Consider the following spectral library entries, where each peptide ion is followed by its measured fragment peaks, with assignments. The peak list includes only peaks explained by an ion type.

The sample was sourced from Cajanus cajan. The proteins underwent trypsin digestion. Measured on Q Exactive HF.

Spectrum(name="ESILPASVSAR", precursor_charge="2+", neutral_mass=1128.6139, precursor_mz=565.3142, ms2=[(141.102, 3, "internal-PA-CO"), (158.092, 1, "y1-NH3"), (169.097, 3, "internal-PA"), (173.129, 2, "internal-SI-CO"), (175.119, 7, "y1"), (189.087, 2, "a2"), (199.071, 10, "b2-H2O"), (201.123, 1, "internal-SI"), (217.082, 9, "b2"), (238.119, 2, "internal-PAS-H2O"), (256.130, 2, "internal-PAS"), (312.155, 18, "b3-H2O"), (316.162, 2, "y3-NH3"), (330.165, 6, "b3"), (333.188, 2, "y3"), (344.192, 9, "y7++"), (432.257, 2, "y4"), (519.288, 8, "y5"), (590.326, 8, "y6"), (669.368, 3, "y7-H2O"), (670.351, 4, "y7-NH3"), (687.378, 100, "y7"), (800.462, 14, "y8"), (913.548, 3, "y9")])
Conf.: 99%

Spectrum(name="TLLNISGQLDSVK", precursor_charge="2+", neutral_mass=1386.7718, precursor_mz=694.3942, ms2=[(130.086, 8, "y1-NH3"), (147.113, 21, "y1"), (187.144, 90, "a2"), (200.139, 23, "internal-LN-CO"), (215.139, 77, "b2"), (228.135, 13, "internal-LN"), (328.224, 7, "b3"), (333.214, 13, "y3"), (442.269, 8, "b4"), (448.241, 13, "y4"), (746.405, 38, "y7"), (833.437, 100, "y8"), (946.523, 35, "y9"), (1060.562, 39, "y10"), (1173.650, 13, "y11")])
Conf.: 99%

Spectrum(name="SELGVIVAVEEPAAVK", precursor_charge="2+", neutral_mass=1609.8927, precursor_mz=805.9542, ms2=[(130.086, 4, "y1-NH3"), (147.113, 10, "y1"), (169.097, 5, "internal-PA"), (171.113, 10, "internal-LG"), (185.165, 5, "internal-VI-CO"), (189.087, 21, "a2"), (213.160, 5, "internal-VI"), (217.082, 48, "b2"), (227.102, 4, "internal-EP"), (240.134, 18, "internal-PAA"), (243.134, 8, "internal-EL"), (246.181, 6, "y2"), (270.181, 27, "internal-LGV"), (300.155, 5, "internal-ELG"), (312.154, 6, "b3-H2O"), (317.217, 5, "y3"), (330.165, 19, "b3"), (339.202, 27, "internal-PAAV"), (369.177, 30, "b4-H2O"), (369.249, 5, "internal-GVIV"), (387.186, 37, "b4"), (399.225, 5, "internal-ELGV"), (429.198, 5, "internal-AVEE"), (458.262, 26, "a5"), (468.245, 37, "b5-H2O"), (485.308, 100, "y5"), (486.256, 32, "b5"), (581.328, 11, "b6-H2O"), (596.340, 14, "y6-H2O"), (599.340, 13, "b6"), (614.350, 25, "y6"), (743.393, 31, "y7"), (842.460, 33, "y8"), (913.497, 76, "y9"), (1012.567, 85, "y10"), (1125.651, 62, "y11"), (1224.709, 5, "y12"), (1281.743, 13, "y13")])
Conf.: 99%

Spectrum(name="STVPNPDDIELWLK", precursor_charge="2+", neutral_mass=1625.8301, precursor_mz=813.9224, ms2=[(130.086, 4, "y1-NH3"), (147.113, 9, "y1"), (159.092, 10, "imm. W"), (171.076, 19, "b2-H2O"), (184.108, 16, "internal-PN-CO"), (189.087, 12, "b2"), (197.129, 3, "internal-VP"), (201.123, 3, "internal-TV"), (212.103, 64, "internal-PN"), (213.087, 5, "internal-PD"), (229.118, 4, "internal-DI"), (260.197, 11, "y2"), (270.145, 15, "b3-H2O"), (328.114, 11, "internal-PDD"), (441.197, 5, "internal-PDDI"), (446.276, 17, "y3"), (539.209, 7, "internal-PNPDD"), (542.299, 3, "internal-IELW"), (559.361, 15, "y4"), (564.800, 10, "y9++"), (570.241, 11, "internal-PDDIE"), (670.348, 3, "y11++"), (683.325, 17, "internal-PDDIEL"), (688.402, 11, "y5"), (801.488, 11, "y6"), (916.513, 12, "y7"), (1031.542, 12, "y8"), (1128.593, 100, "y9"), (1242.635, 14, "y10"), (1339.682, 35, "y11")])
Conf.: 99%